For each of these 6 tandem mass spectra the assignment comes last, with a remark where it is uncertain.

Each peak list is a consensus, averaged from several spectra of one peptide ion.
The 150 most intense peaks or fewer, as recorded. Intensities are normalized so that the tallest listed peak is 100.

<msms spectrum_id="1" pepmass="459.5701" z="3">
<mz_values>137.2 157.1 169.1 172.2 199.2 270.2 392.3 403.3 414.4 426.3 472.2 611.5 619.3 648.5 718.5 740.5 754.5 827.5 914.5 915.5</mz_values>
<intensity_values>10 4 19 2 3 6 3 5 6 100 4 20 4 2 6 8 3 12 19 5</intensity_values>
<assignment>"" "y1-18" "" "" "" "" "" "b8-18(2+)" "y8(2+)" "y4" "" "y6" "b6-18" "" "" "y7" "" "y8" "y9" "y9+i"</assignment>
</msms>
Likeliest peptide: FPAFSSEGKPPGR (confidence 90%)

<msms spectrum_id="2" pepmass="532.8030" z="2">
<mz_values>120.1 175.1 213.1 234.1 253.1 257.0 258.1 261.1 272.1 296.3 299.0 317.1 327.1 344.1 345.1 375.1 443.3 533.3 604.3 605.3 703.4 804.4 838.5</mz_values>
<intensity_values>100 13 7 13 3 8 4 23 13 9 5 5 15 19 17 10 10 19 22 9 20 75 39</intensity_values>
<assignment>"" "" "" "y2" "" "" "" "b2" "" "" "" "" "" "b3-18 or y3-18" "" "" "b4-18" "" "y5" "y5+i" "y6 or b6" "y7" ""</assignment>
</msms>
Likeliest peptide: FLTVLEQSK (confidence 99%)

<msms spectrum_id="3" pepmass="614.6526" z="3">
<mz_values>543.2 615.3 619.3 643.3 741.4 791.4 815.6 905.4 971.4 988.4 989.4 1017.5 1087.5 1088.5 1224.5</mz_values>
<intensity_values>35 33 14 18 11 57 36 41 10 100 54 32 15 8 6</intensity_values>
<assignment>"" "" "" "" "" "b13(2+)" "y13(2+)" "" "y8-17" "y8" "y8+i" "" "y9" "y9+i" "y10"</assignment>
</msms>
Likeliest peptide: IVYLEHVPLSWDENK (confidence 90%)

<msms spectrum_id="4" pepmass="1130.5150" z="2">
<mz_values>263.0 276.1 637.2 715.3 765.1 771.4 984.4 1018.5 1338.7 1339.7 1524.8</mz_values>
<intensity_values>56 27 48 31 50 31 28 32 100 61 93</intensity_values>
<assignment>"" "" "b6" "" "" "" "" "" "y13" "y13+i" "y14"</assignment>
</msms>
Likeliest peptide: GTDTM(ox)DVWFDSGSSWAAVLAK (confidence 60%)

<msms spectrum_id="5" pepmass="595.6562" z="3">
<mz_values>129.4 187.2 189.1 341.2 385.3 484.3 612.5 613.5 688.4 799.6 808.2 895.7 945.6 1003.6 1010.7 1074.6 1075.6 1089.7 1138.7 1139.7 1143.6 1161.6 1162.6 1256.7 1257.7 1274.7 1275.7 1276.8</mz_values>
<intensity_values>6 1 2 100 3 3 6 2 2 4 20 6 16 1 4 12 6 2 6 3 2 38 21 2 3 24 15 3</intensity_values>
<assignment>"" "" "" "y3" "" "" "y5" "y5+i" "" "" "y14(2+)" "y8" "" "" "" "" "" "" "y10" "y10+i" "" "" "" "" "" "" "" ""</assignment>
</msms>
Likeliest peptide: GILSEFENAVLRDPPK (confidence 90%)

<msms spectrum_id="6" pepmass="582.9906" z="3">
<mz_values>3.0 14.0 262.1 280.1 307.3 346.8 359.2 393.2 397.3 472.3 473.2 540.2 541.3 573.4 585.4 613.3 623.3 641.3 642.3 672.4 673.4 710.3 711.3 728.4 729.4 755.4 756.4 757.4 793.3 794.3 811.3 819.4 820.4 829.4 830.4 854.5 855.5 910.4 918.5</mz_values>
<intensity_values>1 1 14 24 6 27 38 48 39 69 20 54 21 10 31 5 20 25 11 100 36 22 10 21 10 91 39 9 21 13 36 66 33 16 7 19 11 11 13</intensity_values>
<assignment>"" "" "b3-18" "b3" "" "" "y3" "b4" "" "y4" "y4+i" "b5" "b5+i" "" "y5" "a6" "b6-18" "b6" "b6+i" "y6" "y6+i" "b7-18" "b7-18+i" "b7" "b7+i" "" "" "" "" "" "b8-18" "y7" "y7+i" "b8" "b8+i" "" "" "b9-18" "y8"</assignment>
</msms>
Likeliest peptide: HAALFTSTVM(ox)SLLLAR (confidence 99%)

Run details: Organism(s): Zea mays. Peptides were fragmented with HCD. Fragment tolerance: 0.5 m/z.